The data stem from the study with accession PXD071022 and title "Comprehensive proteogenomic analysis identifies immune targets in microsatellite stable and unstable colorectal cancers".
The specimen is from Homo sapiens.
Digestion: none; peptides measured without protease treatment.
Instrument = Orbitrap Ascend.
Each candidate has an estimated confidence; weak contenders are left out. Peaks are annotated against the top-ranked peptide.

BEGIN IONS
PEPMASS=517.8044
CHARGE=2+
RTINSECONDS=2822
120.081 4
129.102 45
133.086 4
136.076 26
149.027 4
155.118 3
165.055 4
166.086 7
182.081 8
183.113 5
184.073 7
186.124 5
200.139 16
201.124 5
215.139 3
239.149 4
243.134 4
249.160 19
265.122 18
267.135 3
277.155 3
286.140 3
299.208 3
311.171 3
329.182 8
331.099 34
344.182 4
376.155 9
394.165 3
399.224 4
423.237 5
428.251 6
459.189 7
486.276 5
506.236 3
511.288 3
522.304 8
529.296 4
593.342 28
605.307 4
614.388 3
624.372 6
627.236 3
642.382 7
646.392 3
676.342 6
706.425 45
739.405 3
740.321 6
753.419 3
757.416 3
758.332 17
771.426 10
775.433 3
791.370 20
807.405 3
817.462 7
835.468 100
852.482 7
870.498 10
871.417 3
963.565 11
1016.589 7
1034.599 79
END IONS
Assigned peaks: 166.086 -> y1 +F, 267.135 -> y2 +T, 423.237 -> y3 +R, 522.304 -> y4 +V, 593.342 -> y5 +A, 706.425 -> y6 +L, 835.468 -> y7 +E, 963.565 -> y8 +K, 200.139 -> b2 +AK, 329.182 -> b3 +E, 817.462 -> y7-H2O, 183.113 -> b2-NH3, 311.171 -> b3-H2O, 1034.599 -> prec, 120.081 -> immonium F
Peptide call: AKELAVRTF
ID confidence: 99%
Other candidates: none close
Calculated monoisotopic mass: 1033.5920 Da; Mass error: +2.1 ppm; Intensity explained: 47%; Bond coverage: 8 of 8; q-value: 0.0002; Organism: Homo sapiens; Precursor neutral mass: 1033.594 Da; Residues whose order the peaks leave open: none